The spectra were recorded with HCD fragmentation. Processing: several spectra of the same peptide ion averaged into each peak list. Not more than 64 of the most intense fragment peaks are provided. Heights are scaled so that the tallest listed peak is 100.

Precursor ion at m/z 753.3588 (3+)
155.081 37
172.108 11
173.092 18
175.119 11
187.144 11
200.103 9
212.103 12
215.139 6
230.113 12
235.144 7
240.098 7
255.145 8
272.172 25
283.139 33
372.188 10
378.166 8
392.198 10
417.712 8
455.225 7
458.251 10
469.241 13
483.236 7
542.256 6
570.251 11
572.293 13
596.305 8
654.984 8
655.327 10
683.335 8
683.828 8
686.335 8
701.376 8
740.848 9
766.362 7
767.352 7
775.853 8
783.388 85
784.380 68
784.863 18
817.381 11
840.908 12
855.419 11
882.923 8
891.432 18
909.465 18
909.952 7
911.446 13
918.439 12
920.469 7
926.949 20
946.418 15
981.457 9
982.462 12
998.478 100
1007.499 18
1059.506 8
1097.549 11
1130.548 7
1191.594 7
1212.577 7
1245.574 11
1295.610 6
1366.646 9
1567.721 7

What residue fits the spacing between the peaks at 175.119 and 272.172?
A residue mass of 97.053, that of proline (P), matches the observed gap of 97.053.

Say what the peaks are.
998.478 = y8, 783.388 = y6, 784.380 = y6 iso1, 155.081 = b2-H2O, 283.139 = b3-H2O, 272.172 = y2, 173.092 = b2, 911.446 = y7, 572.293 = y4, 212.103 = int(PN), 230.113 = int(TQ), 172.108 = int(QA-CO), 187.144 = int(TL-CO), 175.119 = y1, 1097.549 = y9, 392.198 = y6^2, 372.188 = b4, 458.251 = y3, 981.457 = y8-NH3, 200.103 = int(QA), 255.145 = y2-NH3, 686.335 = y5, 766.362 = y6-NH3, 455.225 = b5-H2O, 1212.577 = y10, 215.139 = int(TL)

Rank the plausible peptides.
ATQATLSNAM[Carbamidomethyl]DVSQPNNWPR
P(correct): 98%

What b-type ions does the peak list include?
b2 and b4.